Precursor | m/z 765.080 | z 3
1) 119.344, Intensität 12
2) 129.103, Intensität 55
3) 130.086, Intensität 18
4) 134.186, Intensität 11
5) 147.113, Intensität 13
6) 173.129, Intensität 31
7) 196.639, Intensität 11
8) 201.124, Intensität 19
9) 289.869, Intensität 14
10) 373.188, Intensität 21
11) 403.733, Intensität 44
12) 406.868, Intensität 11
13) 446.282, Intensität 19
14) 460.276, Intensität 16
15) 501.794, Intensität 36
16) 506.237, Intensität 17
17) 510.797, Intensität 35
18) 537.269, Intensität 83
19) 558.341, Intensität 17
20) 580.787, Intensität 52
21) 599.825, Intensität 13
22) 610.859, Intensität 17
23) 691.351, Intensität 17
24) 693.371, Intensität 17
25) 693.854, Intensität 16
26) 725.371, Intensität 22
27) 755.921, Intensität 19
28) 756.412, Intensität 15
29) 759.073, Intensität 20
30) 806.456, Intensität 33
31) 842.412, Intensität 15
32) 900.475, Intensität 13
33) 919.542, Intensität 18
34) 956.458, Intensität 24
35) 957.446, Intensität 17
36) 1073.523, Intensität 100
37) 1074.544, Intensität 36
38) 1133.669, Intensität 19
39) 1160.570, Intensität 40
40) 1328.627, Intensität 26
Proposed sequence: KEHGLQIITLSPEEKAAWDK
Certainty: 0.90
Other candidates: none found
Calculated monoisotopic mass: 2292.2114 Da | Cleavages seen: 7 of 19 | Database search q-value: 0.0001 | Source protein: TRAP-type C4-dicarboxylate transport system, substrate-binding protein (SAMN02745219_00230, A0A1M6APT6) | Location: 296-315 | Neutral mass: 2292.218 Da | Stretches of unproven order: K1-Q6, P12-D19
Annotated peaks:
mz,ion
147.11,y1 +K
1073.52,y9
537.27,y9 2+
1160.57,y10 +S
580.79,y10 2+
693.37,b6
806.46,b7 +I
403.73,b7 2+
919.54,b8 +I
460.28,b8 2+
510.80,b9 2+ +T
1133.67,b10 +L
610.86,b11 2+ +S
129.10,y1-H2O
130.09,y1-NH3
1074.54,y19-NH3 2+
501.79,b9-H2O 2+
558.34,b10-H2O 2+
759.07,parent-H2O 3+
173.13,int(LS-CO)
201.12,int(LS)

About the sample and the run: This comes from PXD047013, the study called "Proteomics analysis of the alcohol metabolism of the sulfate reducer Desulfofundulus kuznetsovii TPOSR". The biological material was derived from Desulfofundulus sp. TPOSR. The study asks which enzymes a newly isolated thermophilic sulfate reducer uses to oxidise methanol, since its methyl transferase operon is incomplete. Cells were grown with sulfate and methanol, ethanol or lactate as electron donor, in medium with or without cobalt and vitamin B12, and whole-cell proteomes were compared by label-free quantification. Experimental condition: strain: TPOSR (DSM 110707); genome: GCF_011393055.1; material: cells; treatment: lactate (20 mM) as electron donor; time: mid-exponential phase. The protein sample was treated with trypsin for digestion. Acquired on Orbitrap Exploris 480 with HCD.